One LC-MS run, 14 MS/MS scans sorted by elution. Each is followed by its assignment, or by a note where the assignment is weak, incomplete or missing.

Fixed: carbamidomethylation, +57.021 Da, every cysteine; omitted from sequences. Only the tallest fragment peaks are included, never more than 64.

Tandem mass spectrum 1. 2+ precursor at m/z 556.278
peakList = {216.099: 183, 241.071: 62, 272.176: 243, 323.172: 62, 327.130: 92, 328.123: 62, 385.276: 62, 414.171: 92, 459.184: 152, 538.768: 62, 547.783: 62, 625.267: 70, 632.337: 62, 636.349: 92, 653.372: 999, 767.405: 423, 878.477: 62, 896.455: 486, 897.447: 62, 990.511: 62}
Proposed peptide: SQENPGNLPR (fairly confident)
Observed mass: 1110.541 Da
Explained peaks: 216.099 -> b_2, 272.176 -> y_2, 327.130 -> b_3-H2O, 459.184 -> b_4, 636.349 -> y_6-NH3, 653.372 -> y_6, 767.405 -> y_7, 896.455 -> y_8

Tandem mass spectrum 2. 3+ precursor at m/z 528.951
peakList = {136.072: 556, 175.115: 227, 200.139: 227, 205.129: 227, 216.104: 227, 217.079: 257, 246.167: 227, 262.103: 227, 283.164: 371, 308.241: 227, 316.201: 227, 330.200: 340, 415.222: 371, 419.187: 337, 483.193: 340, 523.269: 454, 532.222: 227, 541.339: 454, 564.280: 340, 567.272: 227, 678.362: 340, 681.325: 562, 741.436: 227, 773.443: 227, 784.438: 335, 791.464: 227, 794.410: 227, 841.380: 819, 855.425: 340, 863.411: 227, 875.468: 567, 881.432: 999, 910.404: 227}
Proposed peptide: KKGNIYSLNEGYAK (fairly confident)
Observed mass: 1583.831 Da
Explained peaks: 200.139 -> y_2-H2O, 523.269 -> p-NH3^3+, 541.339 -> b_5, 567.272 -> y_5, 681.325 -> y_6, 773.443 -> b_7-H2O, 794.410 -> y_7, 863.411 -> y_8-H2O, 881.432 -> y_8

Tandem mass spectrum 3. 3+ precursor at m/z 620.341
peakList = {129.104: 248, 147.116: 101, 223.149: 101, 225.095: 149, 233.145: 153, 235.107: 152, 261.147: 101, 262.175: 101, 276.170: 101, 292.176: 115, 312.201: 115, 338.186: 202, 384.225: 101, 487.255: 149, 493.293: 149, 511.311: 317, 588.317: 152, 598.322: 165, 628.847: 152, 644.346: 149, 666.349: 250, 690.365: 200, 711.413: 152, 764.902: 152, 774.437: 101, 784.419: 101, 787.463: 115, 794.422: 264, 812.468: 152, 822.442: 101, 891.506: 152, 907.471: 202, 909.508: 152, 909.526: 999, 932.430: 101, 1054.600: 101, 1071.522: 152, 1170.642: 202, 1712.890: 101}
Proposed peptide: FKVDLSPYPTISHINK (fairly confident)
Observed mass: 1858.001 Da
Explained peaks: 276.170 -> b_2, 598.322 -> y_5, 628.847 -> y_11^2+, 666.349 -> b_12-NH3^2+, 711.413 -> y_6, 812.468 -> y_7, 891.506 -> y_8-H2O, 909.508 -> y_8, 1712.890 -> b_15

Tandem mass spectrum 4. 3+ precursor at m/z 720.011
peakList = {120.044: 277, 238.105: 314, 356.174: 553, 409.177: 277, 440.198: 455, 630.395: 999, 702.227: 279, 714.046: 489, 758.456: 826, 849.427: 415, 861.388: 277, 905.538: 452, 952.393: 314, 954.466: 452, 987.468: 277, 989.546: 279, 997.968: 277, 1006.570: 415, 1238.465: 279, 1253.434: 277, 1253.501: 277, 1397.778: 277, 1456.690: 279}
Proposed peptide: YSSVCSHMAETFQGSLVVR (fairly confident)
Observed mass: 2157.011 Da
Explained peaks: 630.395 -> y_6, 758.456 -> y_7, 905.538 -> y_8, 954.466 -> y_17^2+, 989.546 -> y_9-NH3, 997.968 -> y_18^2+, 1006.570 -> y_9, 1253.501 -> b_11

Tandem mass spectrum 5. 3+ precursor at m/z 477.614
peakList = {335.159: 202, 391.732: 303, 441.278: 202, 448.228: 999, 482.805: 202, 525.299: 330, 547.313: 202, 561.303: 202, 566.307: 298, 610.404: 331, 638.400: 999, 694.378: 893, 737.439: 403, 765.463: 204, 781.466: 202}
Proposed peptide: AIRSPLVFVLCR (fairly confident)
Observed mass: 1429.820 Da
Explained peaks: 448.228 -> y_3, 547.313 -> y_4, 610.404 -> a_6, 638.400 -> b_6, 694.378 -> y_5

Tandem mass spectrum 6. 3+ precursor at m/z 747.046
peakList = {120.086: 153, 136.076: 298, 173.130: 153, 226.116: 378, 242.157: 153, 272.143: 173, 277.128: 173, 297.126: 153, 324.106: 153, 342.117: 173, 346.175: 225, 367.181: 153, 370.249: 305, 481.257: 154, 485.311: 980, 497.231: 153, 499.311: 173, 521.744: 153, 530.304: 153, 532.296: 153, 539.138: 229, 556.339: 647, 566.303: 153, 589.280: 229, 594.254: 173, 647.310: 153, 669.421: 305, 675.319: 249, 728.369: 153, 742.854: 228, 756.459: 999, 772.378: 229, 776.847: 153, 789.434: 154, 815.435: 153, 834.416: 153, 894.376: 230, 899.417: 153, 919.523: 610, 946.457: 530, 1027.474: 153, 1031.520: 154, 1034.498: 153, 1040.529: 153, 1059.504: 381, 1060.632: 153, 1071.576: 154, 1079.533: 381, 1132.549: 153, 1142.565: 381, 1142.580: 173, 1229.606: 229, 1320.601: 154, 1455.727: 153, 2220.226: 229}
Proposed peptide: GNDQVRFELTCYSLAPQIK (fairly confident)
Observed mass: 2238.116 Da
Explained peaks: 136.076 -> Y immonium, 485.311 -> y_4, 521.744 -> b_9-NH3^2+, 556.339 -> y_5, 669.421 -> y_6, 756.459 -> y_7, 776.847 -> b_13-H2O^2+, 919.523 -> y_8, 1031.520 -> a_9, 1059.504 -> b_9, 1142.565 -> b_10-H2O, 1320.601 -> b_11

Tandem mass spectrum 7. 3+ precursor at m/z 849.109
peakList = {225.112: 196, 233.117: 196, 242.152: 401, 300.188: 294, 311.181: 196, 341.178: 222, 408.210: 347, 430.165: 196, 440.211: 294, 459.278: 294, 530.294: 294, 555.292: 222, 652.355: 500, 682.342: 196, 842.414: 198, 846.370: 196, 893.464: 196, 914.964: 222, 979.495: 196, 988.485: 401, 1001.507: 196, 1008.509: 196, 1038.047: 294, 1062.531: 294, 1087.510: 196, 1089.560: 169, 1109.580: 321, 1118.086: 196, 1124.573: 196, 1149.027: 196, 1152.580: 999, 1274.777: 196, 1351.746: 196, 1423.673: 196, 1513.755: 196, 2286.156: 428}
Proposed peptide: LQAGTVFVNTYNKTDVAAPFGGFK (fairly confident)
Observed mass: 2544.305 Da
Explained peaks: 242.152 -> b_2, 555.292 -> y_5, 652.355 -> y_6, 914.964 -> y_17^2+, 979.495 -> y_18-H2O^2+, 988.485 -> y_18^2+, 1008.509 -> y_10, 1038.047 -> y_19^2+, 1089.560 -> b_21-NH3^2+, 1109.580 -> y_11, 1152.580 -> y_22^2+, 2286.156 -> y_22-H2O

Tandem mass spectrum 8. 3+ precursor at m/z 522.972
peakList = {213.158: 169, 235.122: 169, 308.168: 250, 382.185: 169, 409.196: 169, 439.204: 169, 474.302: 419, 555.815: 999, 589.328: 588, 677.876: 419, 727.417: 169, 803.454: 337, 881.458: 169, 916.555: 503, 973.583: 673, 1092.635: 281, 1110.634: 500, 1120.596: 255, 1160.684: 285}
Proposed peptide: IVFPHGITLDLVSR (confident)
Observed mass: 1565.894 Da
Explained peaks: 213.158 -> b_2, 308.168 -> int HGI, 382.185 -> int FPH, 439.204 -> int FPHG, 474.302 -> y_4, 555.815 -> y_10^2+, 589.328 -> y_5, 677.876 -> y_12^2+, 727.417 -> y_13^2+, 803.454 -> y_7, 916.555 -> y_8, 973.583 -> y_9, 1092.635 -> y_10-H2O, 1110.634 -> y_10

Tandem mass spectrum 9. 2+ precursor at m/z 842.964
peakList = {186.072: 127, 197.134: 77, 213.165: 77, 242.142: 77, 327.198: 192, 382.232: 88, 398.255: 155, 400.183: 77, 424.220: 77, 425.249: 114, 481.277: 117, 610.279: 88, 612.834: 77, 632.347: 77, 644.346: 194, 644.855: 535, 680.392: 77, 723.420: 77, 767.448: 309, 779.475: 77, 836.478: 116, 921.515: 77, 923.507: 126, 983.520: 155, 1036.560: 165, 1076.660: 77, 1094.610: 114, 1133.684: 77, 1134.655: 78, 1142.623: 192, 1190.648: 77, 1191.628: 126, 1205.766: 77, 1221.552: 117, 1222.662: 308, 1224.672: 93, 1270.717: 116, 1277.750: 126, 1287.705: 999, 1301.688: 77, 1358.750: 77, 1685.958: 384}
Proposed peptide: VLNAPPGISLISFNDK (fairly confident)
Observed mass: 1683.913 Da
Explained peaks: 327.198 -> b_3, 610.279 -> y_5, 632.347 -> b_7-NH3, 644.346 -> y_12^2+, 1036.560 -> y_9, 1190.648 -> y_11, 1287.705 -> y_12, 1358.750 -> y_13

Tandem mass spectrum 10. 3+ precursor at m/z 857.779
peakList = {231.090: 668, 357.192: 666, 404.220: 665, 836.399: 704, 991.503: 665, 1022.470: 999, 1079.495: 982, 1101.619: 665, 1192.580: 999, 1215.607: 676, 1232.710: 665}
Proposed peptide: KLTLQM(+15.99)PYQLFIGGEFVDAEGAK (tentative)
Observed mass: 2570.315 Da
Explained peaks: 404.220 -> y_4, 836.399 -> y_8, 1022.470 -> y_10, 1079.495 -> y_11, 1192.580 -> y_12

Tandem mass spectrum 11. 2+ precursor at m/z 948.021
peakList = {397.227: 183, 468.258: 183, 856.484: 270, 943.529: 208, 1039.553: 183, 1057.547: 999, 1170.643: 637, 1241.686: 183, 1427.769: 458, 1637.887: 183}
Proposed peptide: GLSPIWAINSPATAEVIR (fairly confident)
Observed mass: 1894.027 Da
Explained peaks: 468.258 -> int PIWA, 856.484 -> y_8, 943.529 -> y_9, 1039.553 -> b_10, 1057.547 -> y_10, 1170.643 -> y_11, 1241.686 -> y_12, 1427.769 -> y_13, 1637.887 -> y_15

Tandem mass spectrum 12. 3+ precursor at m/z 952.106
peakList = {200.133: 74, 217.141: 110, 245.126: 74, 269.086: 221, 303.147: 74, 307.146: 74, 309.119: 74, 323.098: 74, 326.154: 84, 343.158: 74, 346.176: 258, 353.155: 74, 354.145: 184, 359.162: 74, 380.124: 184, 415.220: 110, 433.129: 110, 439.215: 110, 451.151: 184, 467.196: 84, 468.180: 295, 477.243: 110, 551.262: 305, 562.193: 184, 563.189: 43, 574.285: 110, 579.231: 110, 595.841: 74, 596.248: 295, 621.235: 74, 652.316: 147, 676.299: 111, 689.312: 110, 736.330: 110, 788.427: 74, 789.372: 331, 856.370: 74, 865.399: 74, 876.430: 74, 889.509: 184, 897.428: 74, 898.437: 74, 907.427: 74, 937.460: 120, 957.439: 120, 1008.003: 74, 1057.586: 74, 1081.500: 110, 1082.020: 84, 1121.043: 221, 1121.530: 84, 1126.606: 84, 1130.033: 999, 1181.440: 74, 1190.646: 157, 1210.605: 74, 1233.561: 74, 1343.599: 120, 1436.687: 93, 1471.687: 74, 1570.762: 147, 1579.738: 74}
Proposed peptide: (-17.03)-QAGNNQPFTLDDVQYMIFHTPFCK (fairly confident)
Observed mass: 2853.296 Da
Explained peaks: 245.126 -> int PF, 307.146 -> y_2, 343.158 -> int DVQ, 346.176 -> int PFT, 354.145 -> b_4, 451.151 -> b_5-NH3, 468.180 -> b_5, 551.262 -> y_4, 574.285 -> int PFTLD, 596.248 -> b_6, 652.316 -> y_5, 689.312 -> int PFTLDD, 789.372 -> y_6, 957.439 -> y_15^2+, 1081.500 -> y_17^2+, 1121.043 -> y_18-H2O^2+, 1121.530 -> y_18-NH3^2+, 1130.033 -> y_18^2+, 1471.687 -> y_11, 1570.762 -> y_12

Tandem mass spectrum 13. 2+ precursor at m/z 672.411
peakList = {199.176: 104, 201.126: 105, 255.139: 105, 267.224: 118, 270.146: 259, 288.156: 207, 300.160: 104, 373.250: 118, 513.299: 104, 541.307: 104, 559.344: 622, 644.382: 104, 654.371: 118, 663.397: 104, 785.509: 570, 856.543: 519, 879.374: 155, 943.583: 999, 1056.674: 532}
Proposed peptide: SSLLSALLGELLK (fairly confident)
Observed mass: 1342.807 Da
Explained peaks: 270.146 -> b_3-H2O, 288.156 -> b_3, 541.307 -> b_6-H2O, 559.344 -> y_5, 654.371 -> b_7-H2O, 663.397 -> p-H2O^2+, 785.509 -> y_7, 856.543 -> y_8, 943.583 -> y_9, 1056.674 -> y_10

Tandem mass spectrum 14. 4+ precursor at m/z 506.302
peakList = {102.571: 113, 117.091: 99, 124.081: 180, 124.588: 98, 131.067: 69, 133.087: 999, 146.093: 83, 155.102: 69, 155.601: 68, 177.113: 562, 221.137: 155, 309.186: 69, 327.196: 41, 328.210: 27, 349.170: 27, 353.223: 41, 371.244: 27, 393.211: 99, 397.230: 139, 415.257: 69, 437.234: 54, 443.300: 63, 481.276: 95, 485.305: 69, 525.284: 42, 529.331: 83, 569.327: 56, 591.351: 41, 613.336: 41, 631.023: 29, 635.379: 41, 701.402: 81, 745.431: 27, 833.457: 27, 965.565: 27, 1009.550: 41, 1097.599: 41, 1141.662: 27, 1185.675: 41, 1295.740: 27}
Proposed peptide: (-17.03)-QLKQQALLLHVPPTLPSR (tentative)
Observed mass: 2021.179 Da
Explained peaks: 177.113 -> b_3^2+, 353.223 -> b_3, 397.230 -> b_7^2+, 481.276 -> b_4

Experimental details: This one is from Mus musculus. Liver and kidney membrane fractions (crude and plasma membrane), digested and analysed on a TripleTOF 5600 in information-dependent acquisition mode. Conditions of this sample: material: liver. Proteolytic enzyme: trypsin. What were the spectra measured on? TripleTOF 5600.